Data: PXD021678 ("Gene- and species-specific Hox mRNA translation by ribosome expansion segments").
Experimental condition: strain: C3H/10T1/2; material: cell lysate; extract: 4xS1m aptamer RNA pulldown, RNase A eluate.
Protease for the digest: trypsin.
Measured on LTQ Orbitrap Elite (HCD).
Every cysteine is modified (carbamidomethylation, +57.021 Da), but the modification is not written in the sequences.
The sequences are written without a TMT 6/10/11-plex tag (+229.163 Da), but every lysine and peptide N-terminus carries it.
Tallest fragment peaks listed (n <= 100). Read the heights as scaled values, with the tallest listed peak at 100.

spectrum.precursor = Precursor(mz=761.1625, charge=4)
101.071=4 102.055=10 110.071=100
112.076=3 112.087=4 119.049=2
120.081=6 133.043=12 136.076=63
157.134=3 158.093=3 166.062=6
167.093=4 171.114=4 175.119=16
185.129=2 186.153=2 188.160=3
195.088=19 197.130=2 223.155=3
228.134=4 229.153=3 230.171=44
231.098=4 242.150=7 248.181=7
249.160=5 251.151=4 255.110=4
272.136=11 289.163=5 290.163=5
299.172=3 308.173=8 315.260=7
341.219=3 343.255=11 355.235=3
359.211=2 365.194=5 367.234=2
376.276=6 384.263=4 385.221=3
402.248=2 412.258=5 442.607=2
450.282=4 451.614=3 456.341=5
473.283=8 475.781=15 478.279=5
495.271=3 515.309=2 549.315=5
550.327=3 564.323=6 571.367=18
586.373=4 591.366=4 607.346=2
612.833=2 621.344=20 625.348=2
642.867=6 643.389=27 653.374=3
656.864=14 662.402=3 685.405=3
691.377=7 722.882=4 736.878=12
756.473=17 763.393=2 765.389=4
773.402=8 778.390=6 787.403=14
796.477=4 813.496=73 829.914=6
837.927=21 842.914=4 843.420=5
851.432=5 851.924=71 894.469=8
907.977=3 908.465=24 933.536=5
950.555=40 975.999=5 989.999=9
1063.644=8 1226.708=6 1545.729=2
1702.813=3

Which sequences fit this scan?
1) LLDGGTRGQNACTEIYIHGLGLAINR: 0.99

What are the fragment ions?
m/z 101.071: imm(Q)
m/z 102.055: imm(E)
m/z 110.071: imm(H)
m/z 112.087: imm(R-NH3)
m/z 133.043: imm(C(cam))
m/z 136.076: imm(Y)
m/z 157.134: internal-LA-CO
m/z 158.093: y1-NH3
m/z 167.093: internal-HG-CO
m/z 171.114: internal-GL
m/z 175.119: y1
m/z 185.129: internal-LA
m/z 195.088: internal-HG
m/z 223.155: internal-IH-CO
m/z 228.134: internal-IN
m/z 230.171: tag ion
m/z 231.098: internal-TE
m/z 242.150: internal-GLA
m/z 251.151: internal-IH
m/z 272.136: y2-NH3
m/z 289.163: y2
m/z 299.172: internal-AIN
m/z 308.173: internal-IHG
m/z 315.260: a1
m/z 341.219: internal-GLGL
m/z 343.255: b1
m/z 355.235: internal-LGLA
m/z 365.194: internal-HGLG
m/z 385.221: y3-NH3
m/z 402.248: y3
m/z 412.258: internal-LAIN
m/z 456.341: b2
m/z 473.283: y4
m/z 475.781: y9++
m/z 564.323: b9++
m/z 571.367: b3
m/z 586.373: y5
m/z 612.833: b10-NH3++
m/z 621.344: b10++
m/z 643.389: y6
m/z 656.864: b11++
m/z 685.405: b5
m/z 736.878: b12++
m/z 756.473: y7
m/z 778.390: b13-H2O++
m/z 787.403: b13++
m/z 796.477: y8-NH3
m/z 813.496: y8
m/z 842.914: b14-H2O++
m/z 843.420: b14-NH3++
m/z 851.924: b14++
m/z 908.465: b15++
m/z 933.536: y9-NH3
m/z 950.555: y9
m/z 989.999: b16++
m/z 1063.644: y10
m/z 1226.708: y11